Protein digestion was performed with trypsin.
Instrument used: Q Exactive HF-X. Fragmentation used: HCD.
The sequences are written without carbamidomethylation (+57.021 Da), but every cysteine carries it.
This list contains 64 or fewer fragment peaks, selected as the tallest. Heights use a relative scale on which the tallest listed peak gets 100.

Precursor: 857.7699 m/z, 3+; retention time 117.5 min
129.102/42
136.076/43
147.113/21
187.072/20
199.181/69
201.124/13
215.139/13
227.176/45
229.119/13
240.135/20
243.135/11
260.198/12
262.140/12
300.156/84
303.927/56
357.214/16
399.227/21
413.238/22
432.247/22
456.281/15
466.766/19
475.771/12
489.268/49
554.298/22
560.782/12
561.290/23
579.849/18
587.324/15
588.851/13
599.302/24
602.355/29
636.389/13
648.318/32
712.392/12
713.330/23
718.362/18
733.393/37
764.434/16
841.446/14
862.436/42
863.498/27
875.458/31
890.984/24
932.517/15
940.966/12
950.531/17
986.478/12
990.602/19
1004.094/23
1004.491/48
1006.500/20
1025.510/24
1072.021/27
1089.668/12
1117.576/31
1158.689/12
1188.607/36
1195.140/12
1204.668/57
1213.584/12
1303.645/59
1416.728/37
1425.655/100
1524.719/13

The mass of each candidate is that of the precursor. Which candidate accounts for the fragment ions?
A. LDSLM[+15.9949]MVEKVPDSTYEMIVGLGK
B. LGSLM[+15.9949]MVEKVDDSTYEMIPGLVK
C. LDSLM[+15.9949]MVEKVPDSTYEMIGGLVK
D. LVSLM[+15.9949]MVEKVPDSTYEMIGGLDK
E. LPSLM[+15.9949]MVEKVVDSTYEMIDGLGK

LVSLM[+15.9949]MVEKVPDSTYEMIGGLDK, listed as D.

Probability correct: 90%
Next best: LVSLMM[+15.9949]VEKVPDSTYEMIGGLDK (10%)
Identified fragments, assuming the first:
1425.655	y_13
489.268	y_5
136.076	imm. Y
129.102	y_1-H2O
862.436	y_8
733.393	y_7
602.355	y_6
1025.510	y_9
713.330	y_13^2
432.247	y_4
147.113	y_1
1006.500	y_18^2
357.214	y_3-H2O
456.281	internal VEKV
1524.719	y_14
940.966	y_17^2
1213.584	y_11
262.140	y_2